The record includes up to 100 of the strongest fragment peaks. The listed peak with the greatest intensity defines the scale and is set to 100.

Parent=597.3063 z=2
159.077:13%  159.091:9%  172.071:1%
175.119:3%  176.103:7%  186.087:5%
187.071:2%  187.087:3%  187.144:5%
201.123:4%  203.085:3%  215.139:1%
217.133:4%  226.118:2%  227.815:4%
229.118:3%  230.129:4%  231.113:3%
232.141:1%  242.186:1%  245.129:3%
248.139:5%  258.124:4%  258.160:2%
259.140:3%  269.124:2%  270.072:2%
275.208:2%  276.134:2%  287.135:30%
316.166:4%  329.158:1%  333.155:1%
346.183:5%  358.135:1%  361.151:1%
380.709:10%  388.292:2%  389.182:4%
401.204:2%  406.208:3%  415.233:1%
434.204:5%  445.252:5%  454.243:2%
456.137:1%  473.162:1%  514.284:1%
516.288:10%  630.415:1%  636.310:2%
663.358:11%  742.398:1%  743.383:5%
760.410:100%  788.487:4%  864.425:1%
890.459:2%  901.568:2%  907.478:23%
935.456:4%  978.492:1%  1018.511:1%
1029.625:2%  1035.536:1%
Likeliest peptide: TGQFPFAVNGR - secure, 99%
Molecular formula: C54H80N16O15; Calculated mass: 1192.5989 Da; Precursor error: -0.7 ppm; Share of listed intensity explained: 74%; Precursor neutral mass: 1192.598 Da; Order not shown by the fragments: T1-G2
Marked peaks: {"y1": 175.119, "y2": 232.141, "y3": 346.183, "y4": 445.252, "y5": 516.288, "y6": 663.358, "y7": 760.410, "y7²⁺": 380.709, "y8": 907.478, "y8²⁺": 454.243, "y9": 1035.536, "b2": 159.077, "b3": 287.135, "b4": 434.204, "y3-NH3": 329.158, "y7-NH3": 743.383, "y8-NH3": 890.459, "y9-NH3": 1018.511, "b3-H2O": 269.124, "a3": 259.140, "a4": 406.208, "internal NG": 172.071, "internal GQ": 186.087, "internal FP-CO": 217.133, "internal FP": 245.129, "internal QF-CO": 248.139, "internal QF": 276.134, "internal PFA": 316.166, "internal GQF": 333.155, "internal PFAV": 415.233}

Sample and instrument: Digestion was done with trypsin. The measurements were made on Orbitrap Exploris 240.